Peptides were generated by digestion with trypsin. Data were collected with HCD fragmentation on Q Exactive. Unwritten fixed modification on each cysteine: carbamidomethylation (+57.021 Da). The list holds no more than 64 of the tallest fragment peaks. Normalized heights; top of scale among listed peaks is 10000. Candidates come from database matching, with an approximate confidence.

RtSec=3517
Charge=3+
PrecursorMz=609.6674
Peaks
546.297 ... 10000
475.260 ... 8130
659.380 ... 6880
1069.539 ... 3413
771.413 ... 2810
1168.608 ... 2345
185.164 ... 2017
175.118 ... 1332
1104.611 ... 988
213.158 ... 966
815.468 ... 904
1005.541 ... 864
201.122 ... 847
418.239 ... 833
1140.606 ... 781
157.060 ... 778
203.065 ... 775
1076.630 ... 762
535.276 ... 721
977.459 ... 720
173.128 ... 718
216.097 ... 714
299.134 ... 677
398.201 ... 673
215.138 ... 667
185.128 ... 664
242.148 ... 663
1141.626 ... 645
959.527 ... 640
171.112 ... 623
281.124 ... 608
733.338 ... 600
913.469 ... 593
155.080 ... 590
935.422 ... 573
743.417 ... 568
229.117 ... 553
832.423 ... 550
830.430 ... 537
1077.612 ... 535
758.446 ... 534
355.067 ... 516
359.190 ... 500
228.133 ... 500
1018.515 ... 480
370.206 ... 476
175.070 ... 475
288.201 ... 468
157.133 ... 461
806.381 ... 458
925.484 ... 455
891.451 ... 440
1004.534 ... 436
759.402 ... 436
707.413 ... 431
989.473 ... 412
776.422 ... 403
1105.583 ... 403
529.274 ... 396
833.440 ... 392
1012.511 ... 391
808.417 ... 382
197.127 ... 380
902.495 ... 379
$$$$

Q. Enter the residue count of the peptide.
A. Its length is 19 residues.

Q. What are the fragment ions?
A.
- 175.118: y1
- 418.239: y4
- 475.260: y5
- 546.297: y6
- 659.380: y7
- 758.446: y8
- 815.468: y9
- 902.495: y10
- 959.527: y11
- 213.158: b2
- 771.413: b7
- 925.484: b9
- 1012.511: b10
- 1069.539: b11
- 535.276: b11++
- 1168.608: b12
- 529.274: y6-NH3
- 707.413: b7-CH4SO
- 1005.541: b11-CH4SO
- 1104.611: b12-CH4SO
- 185.164: a2
- 743.417: a7
- 1140.606: a12
- 155.080: PG internal
- 157.133: IA-CO internal
- 185.128: IA internal
- 242.148: IAG internal
- 299.134: PGSG internal
- 398.201: PGSGV internal

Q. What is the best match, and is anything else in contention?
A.
#1 VIM[+15.9949]RPSAPGSGVIAGGSVR, very high

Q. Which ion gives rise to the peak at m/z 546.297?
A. The peak at m/z 546.297 is y6: the last 6 residues (AGGSVR), charge 1+.

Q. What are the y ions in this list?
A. y1, y4, y5, y6, y7, y8, y9, y10 and y11.

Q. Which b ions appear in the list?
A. b2, b7, b9, b10, b11 and b12.